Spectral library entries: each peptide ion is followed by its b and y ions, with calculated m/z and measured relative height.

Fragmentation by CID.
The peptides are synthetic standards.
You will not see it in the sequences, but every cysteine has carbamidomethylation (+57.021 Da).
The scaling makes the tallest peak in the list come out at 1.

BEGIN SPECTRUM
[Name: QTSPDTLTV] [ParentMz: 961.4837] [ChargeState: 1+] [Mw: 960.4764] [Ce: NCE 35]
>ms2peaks
317.146		0.01 b3
414.198		0.01 b4
433.266		0.03 y4
529.225		0.09 b5
630.273		0.07 b6
645.345		1.00 y6
732.377		0.59 y7
743.357		0.69 b7
833.425		0.02 y8
844.405		0.52 b8
END SPECTRUM

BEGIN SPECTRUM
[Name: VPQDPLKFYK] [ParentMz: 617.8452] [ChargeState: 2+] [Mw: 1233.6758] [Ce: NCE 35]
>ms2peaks
197.128		0.01 b2
310.176		0.03 y2
325.187		0.01 b3
398.242		0.02 y6++
440.214		0.16 b4
457.245		0.06 y3
463.261		0.03 b8++
519.785		0.04 y8++
537.267		0.01 b5
544.792		0.02 b9++
568.311		1.00 y9++
585.340		0.07 y4
650.351		0.02 b6
698.424		0.01 y5
778.446		0.06 b7
795.476		0.30 y6
910.503		0.09 y7
925.514		0.03 b8
1038.562		0.07 y8
1088.578		0.11 b9
1135.615		0.02 y9
END SPECTRUM

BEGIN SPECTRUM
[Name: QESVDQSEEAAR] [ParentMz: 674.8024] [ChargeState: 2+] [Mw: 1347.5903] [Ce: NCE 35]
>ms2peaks
246.156		0.08 y2
258.108		0.09 b2
317.193		0.14 y3
331.659		0.01 y6++
345.140		0.03 b3
444.209		0.04 b4
446.236		0.23 y4
502.736		0.05 y9++
546.252		0.11 y10++
559.236		0.10 b5
575.278		0.21 y5
610.773		0.02 y11++
662.310		0.57 y6
687.294		0.02 b6
774.326		0.03 b7
790.369		0.49 y7
903.369		0.02 b8
905.396		1.00 y8
1004.464		0.09 y9
1032.412		0.02 b9
1091.496		0.33 y10
1103.449		0.02 b10
1174.486		0.03 b11
1220.539		0.01 y11
END SPECTRUM

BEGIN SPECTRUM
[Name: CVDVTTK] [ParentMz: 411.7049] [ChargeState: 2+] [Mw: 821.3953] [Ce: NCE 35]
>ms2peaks
147.113		0.11 y1
248.160		0.17 y2
260.106		0.12 b2
282.155		0.08 y5++
331.690		0.03 y6++
349.208		1.00 y3
375.133		0.36 b3
448.277		0.23 y4
474.202		0.07 b4
563.304		0.38 y5
575.249		0.03 b5
662.372		0.01 y6
676.297		0.02 b6
END SPECTRUM

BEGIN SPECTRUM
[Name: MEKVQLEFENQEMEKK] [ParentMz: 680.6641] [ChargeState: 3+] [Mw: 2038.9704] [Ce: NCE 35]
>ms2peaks
195.096		0.01 b3++
202.629		0.01 y3++
261.090		0.06 b2
268.149		0.01 y4++
275.208		0.08 y2
308.660		0.01 b5++
365.202		0.01 b6++
389.185		0.06 b3
396.700		0.01 y6++
404.250		0.03 y3
429.723		0.04 b7++
453.721		0.11 y7++
488.254		0.15 b4
503.257		0.02 b8++
518.242		0.05 y8++
535.291		0.09 y4
591.777		0.23 y9++
616.312		0.09 b5
624.800		0.05 b10++
656.298		0.11 y10++
664.333		0.12 y5
688.829		0.01 b11++
712.840		0.16 y11++
729.396		0.07 b6
753.351		0.02 b12++
776.869		0.31 y12++
792.392		0.06 y6
818.871		0.10 b13++
826.403		0.68 y13++
858.439		0.13 b7
883.392		0.09 b14++
890.451		1.00 y14++
906.435		0.15 y7
947.440		0.06 b15++
954.972		0.33 y15++
1005.507		0.05 b8
1035.478		0.07 y8
1134.550		0.07 b9
1182.546		0.05 y9
1248.593		0.01 b10
1311.589		0.02 y10
1376.651		0.01 b11
1424.673		0.01 y11
1505.694		0.02 b12
1552.731		0.01 y12
1636.734		0.01 b13
1651.800		0.01 y13
1765.777		0.01 b14
END SPECTRUM

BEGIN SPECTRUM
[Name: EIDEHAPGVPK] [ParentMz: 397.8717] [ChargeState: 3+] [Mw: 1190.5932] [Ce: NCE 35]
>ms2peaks
147.113		0.01 y1
172.121		0.01 y3++
243.134		0.01 b2
244.166		0.14 y2
249.158		0.14 y5++
343.234		0.02 y3
348.153		0.01 b6++
353.206		0.07 y7++
358.161		0.01 b3
396.680		0.01 b7++
400.255		0.02 y4
417.727		0.20 y8++
475.241		1.00 y9++
487.203		0.42 b4
497.308		0.07 y5
523.251		0.01 b10++
531.783		0.01 y10++
568.345		0.01 y6
695.299		0.01 b6
834.447		0.01 y8
948.442		0.01 b9
END SPECTRUM

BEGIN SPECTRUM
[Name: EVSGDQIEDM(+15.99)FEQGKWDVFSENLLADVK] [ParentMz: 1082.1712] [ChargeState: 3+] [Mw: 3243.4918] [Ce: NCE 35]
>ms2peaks
316.150		0.01 b3
361.208		0.04 y3
373.172		0.01 b4
432.245		0.09 y4
451.253		0.02 y8++
488.199		0.04 b5
545.329		0.11 y5
568.303		0.03 y10++
616.257		0.03 b6
658.413		0.06 y6
675.351		0.01 y12++
729.341		0.10 b7
768.391		0.03 y13++
772.456		0.16 y7
832.438		0.07 y14++
855.370		0.03 b15++
858.384		0.08 b8
860.949		0.53 y15++
901.499		0.17 y8
924.978		0.14 y16++
948.409		0.06 b16++
973.411		0.10 b9
988.531		0.49 y9
989.499		0.40 y17++
1055.457		0.20 b18++
1063.034		0.21 y18++
1120.446		0.12 b10
1128.991		0.05 b19++
1135.599		0.83 y10
1136.551		0.78 y19++
1172.507		0.05 b20++
1194.065		0.25 y20++
1234.668		0.28 y11
1258.586		1.00 y21++
1267.515		0.09 b11
1294.050		0.03 b22++
1315.128		0.56 y22++
1349.695		0.29 y12
1350.592		0.30 b23++
1396.557		0.10 b12
1436.671		0.15 y24++
1442.653		0.08 b25++
1465.182		0.22 y25++
1508.698		0.54 y26++
1524.616		0.06 b13
1535.774		0.18 y13
1558.232		0.01 y27++
1581.637		0.01 b14
1663.869		0.02 y14
1709.732		0.01 b15
1720.891		0.01 y15
1848.949		0.01 y16
1895.812		0.01 b16
1977.992		0.01 y17
END SPECTRUM

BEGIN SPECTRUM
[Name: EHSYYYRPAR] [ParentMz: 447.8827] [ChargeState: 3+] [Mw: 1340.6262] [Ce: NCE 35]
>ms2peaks
172.108		0.01 y3++
175.119		0.01 y1
246.156		0.01 y2
250.159		0.04 y4++
259.106		0.01 b4++
267.109		0.06 b2
331.690		0.06 y5++
343.209		0.04 y3
354.141		0.01 b3
413.222		0.23 y6++
422.169		0.01 b6++
494.754		0.35 y7++
499.310		0.04 y4
500.220		0.01 b7++
517.204		0.01 b4
538.270		1.00 y8++
548.746		0.01 b8++
584.265		0.01 b9++
606.799		0.01 y9++
662.373		0.02 y5
680.267		0.01 b5
825.437		0.01 y6
843.331		0.01 b6
999.432		0.01 b7
END SPECTRUM

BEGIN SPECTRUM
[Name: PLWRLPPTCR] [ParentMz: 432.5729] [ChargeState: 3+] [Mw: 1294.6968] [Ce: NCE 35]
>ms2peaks
168.078		0.01 y2++
175.119		0.02 y1
211.144		0.06 b2
218.602		0.01 y3++
267.129		0.01 y4++
277.166		0.04 b4++
315.655		0.10 y5++
333.708		0.09 b5++
335.150		0.01 y2
372.197		0.01 y6++
382.234		0.11 b6++
397.223		0.03 b3
430.761		0.01 b7++
436.197		0.01 y3
450.248		0.03 y7++
481.285		0.01 b8++
533.250		0.18 y4
543.287		1.00 y8++
553.325		0.02 b4
561.300		0.01 b9++
599.829		0.34 y9++
630.303		0.08 y5
666.409		0.08 b5
743.387		0.01 y6
763.461		0.01 b6
860.514		0.01 b7
899.488		0.01 y7
961.562		0.01 b8
END SPECTRUM

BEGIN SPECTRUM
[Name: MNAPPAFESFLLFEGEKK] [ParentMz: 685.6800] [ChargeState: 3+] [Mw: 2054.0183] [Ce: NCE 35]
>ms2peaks
231.140		0.01 y4++
246.091		0.06 b2
275.208		0.01 y2
317.128		0.07 b3
369.195		0.03 y6++
404.250		0.01 y3
414.181		0.01 b4
461.272		0.01 y4
482.279		0.01 y8++
511.233		0.01 b5
582.270		0.01 b6
590.314		0.01 y5
599.329		0.01 y10++
729.339		0.01 b7
737.383		0.01 y6
737.385		0.01 y12++
772.903		0.01 y13++
821.430		0.31 y14++
850.467		0.01 y7
858.381		0.01 b8
869.956		1.00 y15++
905.475		0.74 y16++
945.413		0.01 b9
954.964		0.02 b17++
962.496		0.28 y17++
963.551		0.10 y8
1092.482		0.01 b10
1110.619		0.01 y9
1197.651		0.01 y10
1205.566		0.01 b11
1318.650		0.01 b12
1326.694		0.01 y11
1465.718		0.01 b13
1473.762		0.01 y12
END SPECTRUM

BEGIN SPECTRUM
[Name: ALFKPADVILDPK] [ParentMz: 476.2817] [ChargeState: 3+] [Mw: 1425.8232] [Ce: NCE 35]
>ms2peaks
147.113		0.01 y1
180.100		0.01 y3++
185.128		0.07 b2
230.650		0.01 b4++
236.642		0.01 y4++
244.166		0.48 y2
293.184		0.08 y5++
314.694		0.01 b6++
332.197		0.01 b3
342.718		0.08 y6++
359.193		0.05 y3
372.208		0.03 b7++
400.232		0.01 y7++
421.742		0.20 b8++
435.750		0.01 y8++
460.292		0.02 b4
472.277		0.01 y4
478.284		0.01 b9++
484.277		0.01 y9++
534.826		0.06 b10++
548.324		0.03 y10++
557.345		0.01 b5
585.361		0.25 y5
592.340		0.16 b11++
621.858		1.00 y11++
628.382		0.01 b6
640.866		0.01 b12++
678.400		0.01 y12++
684.429		0.02 y6
743.409		0.16 b7
799.456		0.01 y7
842.477		0.34 b8
870.493		0.01 y8
955.561		0.03 b9
967.546		0.01 y9
1068.645		0.01 b10
1183.672		0.01 b11
END SPECTRUM